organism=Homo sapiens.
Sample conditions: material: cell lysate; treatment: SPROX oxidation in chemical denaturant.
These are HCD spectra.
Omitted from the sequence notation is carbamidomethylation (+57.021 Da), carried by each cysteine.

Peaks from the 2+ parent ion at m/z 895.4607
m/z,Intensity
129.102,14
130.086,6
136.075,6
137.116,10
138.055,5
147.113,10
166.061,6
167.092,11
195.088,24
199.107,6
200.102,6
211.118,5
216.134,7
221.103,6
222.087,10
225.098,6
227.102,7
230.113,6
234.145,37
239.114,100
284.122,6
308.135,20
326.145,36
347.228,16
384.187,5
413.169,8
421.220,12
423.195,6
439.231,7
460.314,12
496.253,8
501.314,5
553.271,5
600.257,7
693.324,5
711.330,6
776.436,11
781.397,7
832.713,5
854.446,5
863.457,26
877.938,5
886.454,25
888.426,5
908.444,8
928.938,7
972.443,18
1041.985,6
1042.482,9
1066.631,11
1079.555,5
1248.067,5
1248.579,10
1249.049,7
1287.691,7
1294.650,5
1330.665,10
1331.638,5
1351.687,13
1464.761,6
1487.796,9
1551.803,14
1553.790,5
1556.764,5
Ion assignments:
y1	147.113
y2	234.145
y3	347.228
y4	460.314
y15	1351.687
y16	1464.761
y17	1551.803
b2	239.114
b3	326.145
b4	439.231
b5	496.253
b6	553.271
b17	1556.764
y1-H2O	129.102
y1-NH3	130.086
y2-H2O	216.134
y15-CH4SO	1287.691
y17-CH4SO	1487.796
b2-H2O	221.103
b3-H2O	308.135
b4-H2O	421.220
b8-H2O	693.324
b14-H2O++	600.257
a2	211.118
prec-CH4SO++	863.457
prec-H2O++	886.454
internal HS	225.098
Shortlist:
- THSLGGGTGSGM[+15.9949]GTLLLSK (possible)
- THSLGGGTGSGM[+15.9949]GTLLISK (possible)
Leucine and isoleucine cannot be told apart here.
Precursor neutral mass: 1788.907 Da